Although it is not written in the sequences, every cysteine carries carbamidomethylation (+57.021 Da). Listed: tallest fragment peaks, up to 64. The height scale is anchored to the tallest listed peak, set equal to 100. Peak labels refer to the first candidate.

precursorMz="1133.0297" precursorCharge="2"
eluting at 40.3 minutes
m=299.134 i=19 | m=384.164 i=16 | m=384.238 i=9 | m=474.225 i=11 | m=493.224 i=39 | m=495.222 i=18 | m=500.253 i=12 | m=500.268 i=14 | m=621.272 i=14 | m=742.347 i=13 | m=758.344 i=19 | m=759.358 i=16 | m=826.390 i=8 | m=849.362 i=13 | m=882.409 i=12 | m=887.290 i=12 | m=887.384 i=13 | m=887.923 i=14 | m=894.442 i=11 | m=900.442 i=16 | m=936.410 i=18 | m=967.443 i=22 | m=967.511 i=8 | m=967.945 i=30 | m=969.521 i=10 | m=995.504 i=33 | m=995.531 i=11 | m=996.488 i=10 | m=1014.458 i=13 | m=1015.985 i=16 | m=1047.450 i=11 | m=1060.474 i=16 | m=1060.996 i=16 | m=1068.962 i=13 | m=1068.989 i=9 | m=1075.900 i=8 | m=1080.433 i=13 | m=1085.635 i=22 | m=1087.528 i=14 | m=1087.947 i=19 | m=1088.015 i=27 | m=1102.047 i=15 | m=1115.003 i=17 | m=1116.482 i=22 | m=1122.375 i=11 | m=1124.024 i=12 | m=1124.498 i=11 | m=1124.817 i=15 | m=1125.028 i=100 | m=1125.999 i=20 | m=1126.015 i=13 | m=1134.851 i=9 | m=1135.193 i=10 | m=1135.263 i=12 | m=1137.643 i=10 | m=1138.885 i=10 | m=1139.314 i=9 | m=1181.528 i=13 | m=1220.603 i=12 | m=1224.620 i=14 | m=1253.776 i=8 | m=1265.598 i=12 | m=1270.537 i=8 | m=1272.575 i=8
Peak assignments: 384.238 [b3]; 493.224 [y3]; 621.272 [y4]; 758.344 [y5]; 882.409 [b7]; 887.384 [y6]; 995.504 [b8]; 1124.024 [precursor-H2O(2+)]; 1124.498 [precursor-NH3(2+)]; 1220.603 [b10]
Putative peptide: RINDYYGLPQGTEHQCWK
Conf.: 45%
Other contenders: RLNDYYGLPQGTEHQCWK (45%)
Neutral mass: 2264.045 Da

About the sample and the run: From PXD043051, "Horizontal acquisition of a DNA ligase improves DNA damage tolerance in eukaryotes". Organism of origin: Adineta vaga. Experimental condition: material: whole animal soluble protein extract. The digest was prepared with trypsin. The mass spectrometer was timsTOF Pro.